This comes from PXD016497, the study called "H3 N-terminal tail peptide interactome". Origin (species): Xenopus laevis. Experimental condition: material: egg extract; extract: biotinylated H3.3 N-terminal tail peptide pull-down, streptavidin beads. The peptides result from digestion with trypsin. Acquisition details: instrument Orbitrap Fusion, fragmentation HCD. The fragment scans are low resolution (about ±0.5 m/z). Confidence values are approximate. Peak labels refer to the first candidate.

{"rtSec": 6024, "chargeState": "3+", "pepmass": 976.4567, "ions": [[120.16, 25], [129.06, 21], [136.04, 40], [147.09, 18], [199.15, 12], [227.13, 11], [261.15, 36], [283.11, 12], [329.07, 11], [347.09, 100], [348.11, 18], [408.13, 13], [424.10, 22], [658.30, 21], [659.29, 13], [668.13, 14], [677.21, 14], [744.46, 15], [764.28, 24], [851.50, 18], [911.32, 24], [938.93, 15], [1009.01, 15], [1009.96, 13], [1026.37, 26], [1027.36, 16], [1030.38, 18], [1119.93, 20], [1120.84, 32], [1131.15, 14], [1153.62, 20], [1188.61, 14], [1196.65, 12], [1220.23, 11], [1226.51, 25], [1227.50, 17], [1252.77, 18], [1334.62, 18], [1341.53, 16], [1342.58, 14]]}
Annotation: y_1 = 147.09 | y_3 = 347.09 | y_7 = 677.21 | y_8 = 764.28 | y_9 = 911.32 | y_10 = 1026.37 | y_12 = 1226.51 | y_13 = 1341.53 | y_23²⁺ = 1252.77 | y_24²⁺ = 1334.62 | y_25³⁺ = 938.93 | b_2 = 261.15 | b_3 = 424.10 | b_5 = 668.13 | b_8 = 1030.38 | b_12²⁺ = 744.46 | b_14²⁺ = 851.50 | b_17²⁺ = 1009.01 | y_1-H2O = 129.06 | y_3-H2O = 329.07 | imm(F) = 120.16 | imm(Y) = 136.04 | y_10 M+1 = 1027.36 | y_13 M+1 = 1342.58
Call: [Acetyl]-AFYEDYKALTKDVDSLDFSGSSVPCK
Match confidence: 0.99
PTMs: acetylation on the N-terminus | Calculated mass: 2926.3583 Da | Intensity explained: 69% | Bond coverage: 14 of 25 | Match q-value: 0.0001 | Precursor neutral mass: 2926.348 Da | Stretches of unproven order: E4-D5, Y6-A8, L9-D12, S15-L16, G20-V23, P24-C25